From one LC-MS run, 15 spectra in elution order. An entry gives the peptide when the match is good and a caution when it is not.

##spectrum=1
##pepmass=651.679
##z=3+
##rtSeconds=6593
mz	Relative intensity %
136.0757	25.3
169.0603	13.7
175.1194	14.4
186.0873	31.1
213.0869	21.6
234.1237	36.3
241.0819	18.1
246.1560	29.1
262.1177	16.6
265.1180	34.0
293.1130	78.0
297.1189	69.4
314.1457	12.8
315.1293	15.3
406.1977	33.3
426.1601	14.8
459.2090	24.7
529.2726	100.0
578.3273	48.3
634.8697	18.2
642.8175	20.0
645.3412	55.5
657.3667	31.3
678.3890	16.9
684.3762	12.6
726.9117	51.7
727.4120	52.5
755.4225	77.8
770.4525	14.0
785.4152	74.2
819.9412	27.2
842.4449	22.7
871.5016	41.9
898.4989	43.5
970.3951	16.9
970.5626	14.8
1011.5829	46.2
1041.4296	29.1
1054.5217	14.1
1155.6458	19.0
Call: QGQEGPSLGQVTLKPGEAR selected as M+1
Chance of being right: 99%
Explained intensity: 58%
Backbone bonds with an ion: 14 of 18
Order not shown by the fragments: Q1-G2, G9-Q10, P15-E17
Assignments:
* 175.1194 = y1
* 246.1560 = y2
* 529.2726 = y5
* 657.3667 = y6
* 770.4525 = y7
* 871.5016 = y8
* 970.5626 = y9
* 1155.6458 = y11
* 578.3273 = y11^2
* 634.8697 = y12^2
* 678.3890 = y13^2
* 726.9117 = y14^2
* 755.4225 = y15^2
* 819.9412 = y16^2
* 186.0873 = b2
* 314.1457 = b3
* 169.0603 = b2-17
* 297.1189 = b3-17
* 426.1601 = b4-17
* 645.3412 = p-18^3
* 315.1293 = GQE internal
* 727.4120 = y14^2+i

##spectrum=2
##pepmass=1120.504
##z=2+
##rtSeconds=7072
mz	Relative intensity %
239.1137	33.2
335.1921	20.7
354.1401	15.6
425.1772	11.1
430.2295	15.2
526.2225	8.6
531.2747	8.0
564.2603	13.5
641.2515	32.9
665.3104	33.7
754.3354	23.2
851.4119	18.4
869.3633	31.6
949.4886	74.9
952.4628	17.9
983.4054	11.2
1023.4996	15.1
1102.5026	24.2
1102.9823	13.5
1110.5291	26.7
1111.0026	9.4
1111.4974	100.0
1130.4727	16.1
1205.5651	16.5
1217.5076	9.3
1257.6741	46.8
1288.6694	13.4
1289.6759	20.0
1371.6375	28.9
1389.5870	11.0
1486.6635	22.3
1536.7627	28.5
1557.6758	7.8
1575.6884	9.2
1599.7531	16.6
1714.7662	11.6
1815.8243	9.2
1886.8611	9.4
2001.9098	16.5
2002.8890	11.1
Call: HTDATDIDNFSATSVTNN[+0.9840]STK
Chance of being right: 85%
Other contenders: HTDATDIDNFSATSVTN[+0.9840]NSTK - 10%
Explained intensity: 65%
Backbone bonds with an ion: 15 of 20
Order not shown by the fragments: H1-T2, S14-V15, N17-N18, S19-K21
Assignments (top candidate):
* 335.1921 = y3
* 564.2603 = y5
* 665.3104 = y6
* 851.4119 = y8
* 952.4628 = y9
* 1023.4996 = y10
* 1110.5291 = y11
* 1371.6375 = y13
* 1486.6635 = y14
* 1599.7531 = y15
* 1714.7662 = y16
* 1815.8243 = y17
* 1886.8611 = y18
* 239.1137 = b2
* 354.1401 = b3
* 425.1772 = b4
* 526.2225 = b5
* 641.2515 = b6
* 754.3354 = b7
* 869.3633 = b8
* 983.4054 = b9
* 1130.4727 = b10
* 1217.5076 = b11
* 1389.5870 = b13
* 1575.6884 = b15
* 1557.6758 = b15-18
* 1111.4974 = p-18^2

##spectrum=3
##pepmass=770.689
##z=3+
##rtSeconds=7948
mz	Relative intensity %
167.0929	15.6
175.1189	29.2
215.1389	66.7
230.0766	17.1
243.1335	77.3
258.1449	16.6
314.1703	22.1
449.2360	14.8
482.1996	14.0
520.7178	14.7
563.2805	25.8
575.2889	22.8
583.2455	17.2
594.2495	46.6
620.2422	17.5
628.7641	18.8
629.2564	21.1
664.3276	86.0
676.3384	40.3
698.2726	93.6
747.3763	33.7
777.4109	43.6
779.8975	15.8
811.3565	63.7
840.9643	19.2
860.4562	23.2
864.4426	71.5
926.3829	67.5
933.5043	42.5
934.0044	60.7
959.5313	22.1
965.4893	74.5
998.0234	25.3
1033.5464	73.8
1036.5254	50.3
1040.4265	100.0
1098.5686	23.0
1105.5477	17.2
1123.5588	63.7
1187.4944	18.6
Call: H[+57.0215]TDATDIDNFSATSITNNSTK
Chance of being right: 45%
Other contenders: HTD[+57.0215]ATDIDNFSATSITNNSTK - 15%; [+57.0215]-HTDATDIDNFSATSITNNSTK - 10%
Assignments (top candidate):
* 449.2360 = y4
* 563.2805 = y5
* 664.3276 = y6
* 777.4109 = y7
* 864.4426 = y8
* 965.4893 = y9
* 1036.5254 = y10
* 1123.5588 = y11
* 482.1996 = b4
* 583.2455 = b5
* 698.2726 = b6
* 811.3565 = b7
* 926.3829 = b8
* 1040.4265 = b9
* 520.7178 = b9^2
* 1187.4944 = b10
* 594.2495 = b10^2
* 1105.5477 = y11-18
* 628.7641 = b11-18^2
* 629.2564 = b11-17^2
* 167.0929 = a1
* 215.1389 = IT internal
* 230.0766 = DN internal

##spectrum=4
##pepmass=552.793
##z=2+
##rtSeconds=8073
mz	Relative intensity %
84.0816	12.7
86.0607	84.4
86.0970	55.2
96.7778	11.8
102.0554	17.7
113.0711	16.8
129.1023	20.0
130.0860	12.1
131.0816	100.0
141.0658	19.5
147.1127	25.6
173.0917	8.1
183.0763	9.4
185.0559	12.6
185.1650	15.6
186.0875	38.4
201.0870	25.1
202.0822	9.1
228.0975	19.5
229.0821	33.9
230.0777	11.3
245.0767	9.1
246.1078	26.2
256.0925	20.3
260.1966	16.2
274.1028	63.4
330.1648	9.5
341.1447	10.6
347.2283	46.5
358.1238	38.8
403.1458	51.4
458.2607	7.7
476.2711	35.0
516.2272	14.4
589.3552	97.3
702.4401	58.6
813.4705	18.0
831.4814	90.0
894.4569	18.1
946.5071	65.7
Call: [+57.0215]-TDEILESLK
Chance of being right: 90%
Explained intensity: 70%
Backbone bonds with an ion: 8 of 8
Order not shown by the fragments: none
Assignments:
* 147.1127 = y1
* 260.1966 = y2
* 347.2283 = y3
* 476.2711 = y4
* 589.3552 = y5
* 702.4401 = y6
* 831.4814 = y7
* 946.5071 = y8
* 274.1028 = b2
* 403.1458 = b3
* 516.2272 = b4
* 129.1023 = y1-18
* 130.0860 = y1-17
* 458.2607 = y4-18
* 813.4705 = y7-18
* 256.0925 = b2-18
* 131.0816 = a1
* 246.1078 = a2
* 245.0767 = DE internal
* 330.1648 = LES internal
* 84.0816 = immonium K-17
* 86.0970 = immonium L/I
* 102.0554 = immonium E

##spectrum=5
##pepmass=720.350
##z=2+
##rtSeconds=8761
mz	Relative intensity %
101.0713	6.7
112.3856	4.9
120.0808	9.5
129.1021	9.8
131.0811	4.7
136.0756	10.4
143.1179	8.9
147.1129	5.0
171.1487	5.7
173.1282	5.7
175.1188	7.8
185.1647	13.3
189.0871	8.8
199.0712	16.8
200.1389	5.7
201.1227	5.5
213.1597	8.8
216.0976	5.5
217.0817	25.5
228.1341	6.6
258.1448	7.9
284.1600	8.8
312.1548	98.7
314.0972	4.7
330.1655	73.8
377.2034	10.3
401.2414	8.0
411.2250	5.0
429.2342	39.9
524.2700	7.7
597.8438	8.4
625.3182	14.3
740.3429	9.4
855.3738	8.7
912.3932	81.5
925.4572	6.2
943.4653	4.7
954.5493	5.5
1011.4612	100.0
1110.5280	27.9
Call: DTLVVGDDTFTT[+27.9949]K
Chance of being right: 70%
Other contenders: DTLVVGDDTFT[+27.9949]TK - 15%
Assignments (top candidate):
* 147.1129 = y1
* 377.2034 = y3
* 524.2700 = y4
* 625.3182 = y5
* 740.3429 = y6
* 855.3738 = y7
* 912.3932 = y8
* 1011.4612 = y9
* 1110.5280 = y10
* 217.0817 = b2
* 330.1655 = b3
* 429.2342 = b4
* 129.1021 = y1-18
* 258.1448 = y2-18
* 199.0712 = b2-18
* 312.1548 = b3-18
* 411.2250 = b4-18
* 189.0871 = a2
* 401.2414 = a4
* 185.1647 = LV-28 internal
* 213.1597 = LV internal
* 120.0808 = immonium F

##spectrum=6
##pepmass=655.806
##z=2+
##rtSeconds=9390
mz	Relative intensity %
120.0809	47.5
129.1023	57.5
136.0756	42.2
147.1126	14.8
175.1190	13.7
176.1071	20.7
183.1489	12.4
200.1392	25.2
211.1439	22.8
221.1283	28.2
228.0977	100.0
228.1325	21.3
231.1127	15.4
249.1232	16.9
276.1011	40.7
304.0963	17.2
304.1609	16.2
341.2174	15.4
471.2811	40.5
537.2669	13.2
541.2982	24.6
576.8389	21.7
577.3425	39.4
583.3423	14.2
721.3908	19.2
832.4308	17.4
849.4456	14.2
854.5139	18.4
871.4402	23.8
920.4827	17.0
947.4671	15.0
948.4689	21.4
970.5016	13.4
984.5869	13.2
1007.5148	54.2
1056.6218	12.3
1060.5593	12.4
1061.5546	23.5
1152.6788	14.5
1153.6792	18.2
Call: D[+57.0215]MSAQALNEFK
Chance of being right: 30%
Other contenders: [+57.0215]-DMSAQALNEFK - 25%; DM[+57.0215]SAQALNEFK - 15%
Assignments (top candidate):
* 147.1126 = y1
* 537.2669 = y4
* 721.3908 = y6
* 849.4456 = y7
* 920.4827 = y8
* 1007.5148 = y9
* 304.0963 = b2
* 129.1023 = y1-18
* 276.1011 = a2
* 120.0809 = immonium F

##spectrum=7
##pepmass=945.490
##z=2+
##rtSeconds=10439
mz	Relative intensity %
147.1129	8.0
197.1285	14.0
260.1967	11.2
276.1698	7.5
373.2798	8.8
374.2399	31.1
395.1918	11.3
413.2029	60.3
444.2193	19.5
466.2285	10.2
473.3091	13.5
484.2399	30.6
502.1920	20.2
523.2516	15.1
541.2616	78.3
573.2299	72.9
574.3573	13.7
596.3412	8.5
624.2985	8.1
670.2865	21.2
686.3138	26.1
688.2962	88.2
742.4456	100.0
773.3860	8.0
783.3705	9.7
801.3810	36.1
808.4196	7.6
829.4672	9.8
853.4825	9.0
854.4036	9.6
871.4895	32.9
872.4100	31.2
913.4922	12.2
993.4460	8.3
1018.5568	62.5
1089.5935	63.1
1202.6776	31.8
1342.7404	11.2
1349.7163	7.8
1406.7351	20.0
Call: [+26.0157]-LGTDAGM[+15.9949]LAFEPATVNIK
Chance of being right: 80%
Assignments:
* 147.1129 = y1
* 260.1967 = y2
* 374.2399 = y3
* 473.3091 = y4
* 574.3573 = y5
* 742.4456 = y7
* 871.4895 = y8
* 1018.5568 = y9
* 1089.5935 = y10
* 1202.6776 = y11
* 1349.7163 = y12
* 1406.7351 = y13
* 197.1285 = b2
* 413.2029 = b4
* 484.2399 = b5
* 541.2616 = b6
* 688.2962 = b7
* 801.3810 = b8
* 872.4100 = b9
* 853.4825 = y8-18
* 1342.7404 = y13-64
* 395.1918 = b4-18
* 466.2285 = b5-18
* 523.2516 = b6-18
* 624.2985 = b7-64
* 670.2865 = b7-18
* 783.3705 = b8-18
* 808.4196 = b9-64
* 854.4036 = b9-18
* 773.3860 = a8
* 913.4922 = p-64^2
* 596.3412 = PATVNI internal

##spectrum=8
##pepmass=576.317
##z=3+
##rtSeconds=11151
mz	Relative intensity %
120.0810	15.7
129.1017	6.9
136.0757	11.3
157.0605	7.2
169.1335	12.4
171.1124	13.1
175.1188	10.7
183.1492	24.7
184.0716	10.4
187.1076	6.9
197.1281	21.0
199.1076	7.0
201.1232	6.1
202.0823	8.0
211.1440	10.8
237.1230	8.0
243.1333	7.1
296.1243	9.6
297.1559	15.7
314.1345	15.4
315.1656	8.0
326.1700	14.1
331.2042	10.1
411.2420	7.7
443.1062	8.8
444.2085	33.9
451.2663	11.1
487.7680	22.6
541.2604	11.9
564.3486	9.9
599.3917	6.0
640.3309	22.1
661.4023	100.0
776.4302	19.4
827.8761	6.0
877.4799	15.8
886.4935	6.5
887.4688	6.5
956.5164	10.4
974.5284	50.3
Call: [+57.0215]-GSLEPVIPTDPLIYR
Chance of being right: 75%
Assignments:
* 175.1188 = y1
* 451.2663 = y3
* 564.3486 = y4
* 661.4023 = y5
* 331.2042 = y5^2
* 776.4302 = y6
* 877.4799 = y7
* 974.5284 = y8
* 487.7680 = y8^2
* 202.0823 = b2
* 315.1656 = b3
* 444.2085 = b4
* 541.2604 = b5
* 640.3309 = b6
* 956.5164 = y8-18
* 184.0716 = b2-18
* 297.1559 = b3-18
* 169.1335 = PV-28 internal
* 171.1124 = PT-28 internal
* 183.1492 = IP-28 internal
* 197.1281 = PV internal
* 199.1076 = PT internal
* 201.1232 = SL internal
* 211.1440 = IP internal
* 243.1333 = LE internal
* 296.1243 = PTD-18 internal
* 314.1345 = PTD internal
* 326.1700 = EPV internal
* 136.0757 = immonium Y

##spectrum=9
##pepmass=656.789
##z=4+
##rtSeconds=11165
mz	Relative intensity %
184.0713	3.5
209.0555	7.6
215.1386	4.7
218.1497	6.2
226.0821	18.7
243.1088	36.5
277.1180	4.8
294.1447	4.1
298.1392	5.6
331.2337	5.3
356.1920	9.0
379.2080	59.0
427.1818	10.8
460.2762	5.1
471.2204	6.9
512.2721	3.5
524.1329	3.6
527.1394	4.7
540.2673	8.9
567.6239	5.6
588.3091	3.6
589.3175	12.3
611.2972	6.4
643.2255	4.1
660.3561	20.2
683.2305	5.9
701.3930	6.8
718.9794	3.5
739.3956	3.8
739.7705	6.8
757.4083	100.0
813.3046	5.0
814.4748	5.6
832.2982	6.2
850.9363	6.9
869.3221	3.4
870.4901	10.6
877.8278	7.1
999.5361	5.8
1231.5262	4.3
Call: NQIDPGDGEDRDLFELPAEELAK + an iron(III) ion in place of three protons (+52.911 Da) (site open)
Chance of being right: 90%
Assignments:
* 218.1497 = y2
* 331.2337 = y3
* 460.2762 = y4
* 589.3175 = y5
* 660.3561 = y6
* 757.4083 = y7
* 379.2080 = y7^2
* 870.4901 = y8
* 999.5361 = y9
* 243.1088 = b2
* 356.1920 = b3
* 471.2204 = b4
* 683.2305 = b12^2
* 739.7705 = b13^2
* 813.3046 = b14^2
* 877.8278 = b15^2
* 739.3956 = y7-18
* 226.0821 = b2-17
* 277.1180 = FE internal
* 298.1392 = PAE internal
* 427.1818 = PAEE internal
* 540.2673 = PAEEL internal

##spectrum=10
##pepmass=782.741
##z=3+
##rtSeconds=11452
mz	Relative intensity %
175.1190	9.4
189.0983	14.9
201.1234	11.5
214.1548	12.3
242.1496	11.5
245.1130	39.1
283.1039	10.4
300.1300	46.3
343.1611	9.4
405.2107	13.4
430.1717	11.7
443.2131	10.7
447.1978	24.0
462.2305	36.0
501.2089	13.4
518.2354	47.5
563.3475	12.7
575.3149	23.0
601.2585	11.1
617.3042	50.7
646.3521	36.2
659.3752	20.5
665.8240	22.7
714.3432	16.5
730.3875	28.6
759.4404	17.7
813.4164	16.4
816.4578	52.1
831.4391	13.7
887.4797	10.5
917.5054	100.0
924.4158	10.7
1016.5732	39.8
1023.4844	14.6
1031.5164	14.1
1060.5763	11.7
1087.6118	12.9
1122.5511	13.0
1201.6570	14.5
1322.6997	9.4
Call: NQFAVLT[+27.9949]NGTANAVTGIALGGSNK
Chance of being right: 15%
Other contenders: NQFAVLTNGT[+27.9949]ANAVTGIALGGSNK - 15%
Assignments (top candidate):
* 405.2107 = y4
* 462.2305 = y5
* 575.3149 = y6
* 646.3521 = y7
* 759.4404 = y8
* 816.4578 = y9
* 917.5054 = y10
* 1016.5732 = y11
* 1087.6118 = y12
* 1201.6570 = y13
* 242.1496 = GIA internal

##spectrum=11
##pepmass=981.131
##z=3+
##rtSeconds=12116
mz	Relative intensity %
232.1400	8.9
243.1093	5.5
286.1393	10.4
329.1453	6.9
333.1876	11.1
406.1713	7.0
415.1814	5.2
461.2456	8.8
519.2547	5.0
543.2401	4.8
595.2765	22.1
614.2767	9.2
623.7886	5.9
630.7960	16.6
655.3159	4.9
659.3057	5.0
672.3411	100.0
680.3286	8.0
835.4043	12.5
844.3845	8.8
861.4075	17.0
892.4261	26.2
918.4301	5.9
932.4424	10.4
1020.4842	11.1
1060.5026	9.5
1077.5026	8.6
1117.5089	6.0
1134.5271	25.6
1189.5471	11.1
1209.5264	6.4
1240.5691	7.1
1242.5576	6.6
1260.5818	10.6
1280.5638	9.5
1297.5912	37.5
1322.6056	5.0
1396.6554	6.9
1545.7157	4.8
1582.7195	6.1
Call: unknown

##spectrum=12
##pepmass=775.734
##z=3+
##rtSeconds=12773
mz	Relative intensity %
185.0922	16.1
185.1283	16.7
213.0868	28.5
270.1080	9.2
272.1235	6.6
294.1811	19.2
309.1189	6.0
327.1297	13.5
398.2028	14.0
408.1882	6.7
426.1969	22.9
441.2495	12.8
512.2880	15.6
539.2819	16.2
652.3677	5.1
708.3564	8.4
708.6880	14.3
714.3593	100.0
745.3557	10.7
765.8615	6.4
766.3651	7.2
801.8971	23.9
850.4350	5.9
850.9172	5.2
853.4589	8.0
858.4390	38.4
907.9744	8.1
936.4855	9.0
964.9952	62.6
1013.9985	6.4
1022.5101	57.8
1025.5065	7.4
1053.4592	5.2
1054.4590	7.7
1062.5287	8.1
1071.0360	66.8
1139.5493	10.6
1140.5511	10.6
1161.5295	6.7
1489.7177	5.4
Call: ALPDGGVIINTLNGDQNVAFFK and a sodium ion in place of a proton (+21.982 Da), position not fixed by the fragments
Chance of being right: 90%
Assignments:
* 294.1811 = y2
* 441.2495 = y3
* 512.2880 = y4
* 853.4589 = y7
* 1161.5295 = y10
* 745.3557 = y13^2
* 801.8971 = y14^2
* 858.4390 = y15^2
* 907.9744 = y16^2
* 936.4855 = y17^2
* 964.9952 = y18^2
* 1022.5101 = y19^2
* 1071.0360 = y20^2
* 714.3593 = y20^3
* 185.1283 = b2
* 1013.9985 = y19-17^2
* 1062.5287 = y20-17^2
* 185.0922 = PD-28 internal
* 213.0868 = PD internal
* 270.1080 = PDG internal
* 327.1297 = PDGG internal
* 426.1969 = PDGGV internal
* 539.2819 = PDGGVI internal

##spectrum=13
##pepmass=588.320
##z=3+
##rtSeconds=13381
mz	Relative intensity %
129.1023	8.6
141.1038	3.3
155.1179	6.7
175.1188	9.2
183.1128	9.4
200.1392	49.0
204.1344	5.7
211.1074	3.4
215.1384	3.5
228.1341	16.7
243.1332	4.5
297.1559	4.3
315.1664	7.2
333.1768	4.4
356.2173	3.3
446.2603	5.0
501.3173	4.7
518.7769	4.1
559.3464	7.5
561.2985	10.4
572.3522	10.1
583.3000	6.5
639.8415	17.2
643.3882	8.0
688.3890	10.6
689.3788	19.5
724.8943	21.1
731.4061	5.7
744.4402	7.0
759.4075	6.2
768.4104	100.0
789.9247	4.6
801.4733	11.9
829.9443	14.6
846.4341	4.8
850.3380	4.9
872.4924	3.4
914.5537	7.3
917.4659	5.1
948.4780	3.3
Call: NLSAVLEAAGATAAQVVR with a sodium ion in place of a proton (+21.982 Da); the site is not settled
Chance of being right: 90%
Assignments:
* 175.1188 = y1
* 501.3173 = y4
* 572.3522 = y5
* 643.3882 = y6
* 744.4402 = y7
* 872.4924 = y9
* 583.3000 = y12^2
* 639.8415 = y13^2
* 689.3788 = y14^2
* 724.8943 = y15^2
* 768.4104 = y16^2
* 228.1341 = b2
* 315.1664 = b3
* 948.4780 = b10
* 759.4075 = y16-18^2
* 211.1074 = b2-17
* 297.1559 = b3-18
* 200.1392 = a2

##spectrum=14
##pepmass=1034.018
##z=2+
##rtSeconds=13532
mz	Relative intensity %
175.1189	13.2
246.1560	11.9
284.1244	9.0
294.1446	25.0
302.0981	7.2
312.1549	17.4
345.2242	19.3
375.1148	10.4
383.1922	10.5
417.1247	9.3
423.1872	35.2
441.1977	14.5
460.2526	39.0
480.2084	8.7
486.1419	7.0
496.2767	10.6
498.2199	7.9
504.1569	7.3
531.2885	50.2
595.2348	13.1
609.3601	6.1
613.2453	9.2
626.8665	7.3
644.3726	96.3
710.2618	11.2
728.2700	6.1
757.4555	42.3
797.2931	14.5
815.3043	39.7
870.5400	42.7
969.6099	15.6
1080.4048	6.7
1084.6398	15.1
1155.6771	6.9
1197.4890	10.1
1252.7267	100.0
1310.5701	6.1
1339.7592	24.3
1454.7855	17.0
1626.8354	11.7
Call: LN[-17.0265]TEGDDSPADVLILADVAR
Chance of being right: 70%
Assignments:
* 175.1189 = y1
* 246.1560 = y2
* 345.2242 = y3
* 460.2526 = y4
* 531.2885 = y5
* 644.3726 = y6
* 757.4555 = y7
* 870.5400 = y8
* 969.6099 = y9
* 1084.6398 = y10
* 1155.6771 = y11
* 1252.7267 = y12
* 626.8665 = y12^2
* 1339.7592 = y13
* 1454.7855 = y14
* 1626.8354 = y16
* 312.1549 = b3
* 441.1977 = b4
* 498.2199 = b5
* 613.2453 = b6
* 728.2700 = b7
* 815.3043 = b8
* 1197.4890 = b12
* 1310.5701 = b13
* 294.1446 = b3-18
* 423.1872 = b4-18
* 480.2084 = b5-18
* 595.2348 = b6-18
* 710.2618 = b7-18
* 797.2931 = b8-18
* 1080.4048 = b11-18
* 284.1244 = PAD internal
* 302.0981 = EGD internal
* 375.1148 = GDDS internal
* 383.1922 = PADV internal
* 417.1247 = EGDD internal
* 496.2767 = PADVL internal
* 609.3601 = PADVLI internal

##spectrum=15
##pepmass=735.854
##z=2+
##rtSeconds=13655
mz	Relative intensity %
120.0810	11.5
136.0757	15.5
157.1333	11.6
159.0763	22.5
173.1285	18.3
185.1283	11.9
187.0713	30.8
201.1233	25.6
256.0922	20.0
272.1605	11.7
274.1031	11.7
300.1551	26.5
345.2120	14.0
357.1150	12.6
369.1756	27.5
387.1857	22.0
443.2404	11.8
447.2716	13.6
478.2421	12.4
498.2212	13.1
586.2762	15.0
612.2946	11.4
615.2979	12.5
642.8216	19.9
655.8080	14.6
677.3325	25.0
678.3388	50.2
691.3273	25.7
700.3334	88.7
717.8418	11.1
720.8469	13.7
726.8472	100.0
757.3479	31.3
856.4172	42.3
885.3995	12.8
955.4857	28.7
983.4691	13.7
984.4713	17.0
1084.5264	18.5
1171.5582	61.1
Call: none found

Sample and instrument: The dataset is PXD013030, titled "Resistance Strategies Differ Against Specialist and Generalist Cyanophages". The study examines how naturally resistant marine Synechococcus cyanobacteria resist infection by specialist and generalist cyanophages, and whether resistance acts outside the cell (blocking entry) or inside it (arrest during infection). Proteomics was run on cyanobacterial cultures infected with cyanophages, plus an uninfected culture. Conditions of this sample: organism: Synechococcus; treatment: cyanophage infection. The proteins had been digested by trypsin. Which instrument and fragmentation? Q Exactive and HCD.